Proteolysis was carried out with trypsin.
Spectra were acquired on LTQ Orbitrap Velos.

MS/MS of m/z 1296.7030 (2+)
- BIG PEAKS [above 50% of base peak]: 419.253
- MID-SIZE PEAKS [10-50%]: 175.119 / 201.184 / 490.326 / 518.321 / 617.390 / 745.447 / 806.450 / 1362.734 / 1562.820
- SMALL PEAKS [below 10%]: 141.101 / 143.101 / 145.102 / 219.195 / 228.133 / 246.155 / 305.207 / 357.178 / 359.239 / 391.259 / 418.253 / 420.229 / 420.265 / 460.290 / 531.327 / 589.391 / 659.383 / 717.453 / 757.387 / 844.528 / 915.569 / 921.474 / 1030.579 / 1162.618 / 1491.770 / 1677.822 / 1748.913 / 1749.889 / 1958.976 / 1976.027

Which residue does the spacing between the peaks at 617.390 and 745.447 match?
A difference of 128.057 is observed; it matches glutamine (Q), residue mass 128.059.

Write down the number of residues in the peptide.
21 residues.

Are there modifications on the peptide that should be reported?
Yes, this peptide carries an iTRAQ 8-plex tag on the N-terminus and deamidation on N14.

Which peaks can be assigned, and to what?
175.119 (y1 +R) | 246.155 (y2 +A) | 359.239 (y3 +L) | 460.290 (y4 +T) | 531.327 (y5 +A) | 659.383 (y6 +Q) | 806.450 (y7 +F) | 921.474 (y8 +N[Deamidated]) | 1162.618 (y10 +LQ) | 1362.734 (y12 +SI) | 1491.770 (y13 +E) | 1562.820 (y14 +A) | 1677.822 (y15 +D) | 1976.027 (y18 +QVA) | 419.253 (b1 +[iTRAQ8plex]-N) | 518.321 (b2 +V) | 617.390 (b3 +V) | 745.447 (b4 +Q) | 844.528 (b5 +V) | 915.569 (b6 +A) | 1030.579 (b7 +D) | 1958.976 (y18-NH3) | 391.259 (a1) | 490.326 (a2) | 589.391 (a3) | 717.453 (a4) | 228.133 (int(VQ)) | 357.178 (int(LQN[Deamidated]))

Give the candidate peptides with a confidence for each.
[iTRAQ8plex]-NVVQVADAESILQN[Deamidated]FQATLAR
Est. probability: 98%
Also possible: none close

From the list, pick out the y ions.
y1, y2, y3, y4, y5, y6, y7, y8, y10, y12, y13, y14, y15 and y18.

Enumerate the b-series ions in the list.
b1, b2, b3, b4, b5, b6 and b7.

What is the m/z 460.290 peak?
Ion y4 is the peak at m/z 460.290: the last 4 residues (TLAR), charge 1+.